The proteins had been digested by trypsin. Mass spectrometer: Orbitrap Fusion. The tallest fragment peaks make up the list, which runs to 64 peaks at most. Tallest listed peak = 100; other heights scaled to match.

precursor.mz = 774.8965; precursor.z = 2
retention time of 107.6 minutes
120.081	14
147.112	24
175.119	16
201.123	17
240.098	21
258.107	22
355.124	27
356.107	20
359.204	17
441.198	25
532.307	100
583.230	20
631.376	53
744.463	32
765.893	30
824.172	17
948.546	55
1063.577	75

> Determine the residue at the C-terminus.
Lysine (K)

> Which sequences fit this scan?
- QEDIDGFLVGGASLK, probability 99%

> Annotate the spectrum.
120.08 immonium F; 147.11 y1; 201.12 SL internal; 240.10 b2-H2O; 258.11 b2; 355.12 b3-H2O; 356.11 b3-NH3; 532.31 y6; 583.23 b5-H2O; 631.38 y7; 744.46 y8; 765.89 parent-H2O²⁺; 948.55 y10; 1063.58 y11

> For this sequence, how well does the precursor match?
theoretical_mz=774.8988; error=-3.0 ppm.

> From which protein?
Chloroplast triosephosphate isomerase (TIM, Q5S7Y5), residues 251 to 265.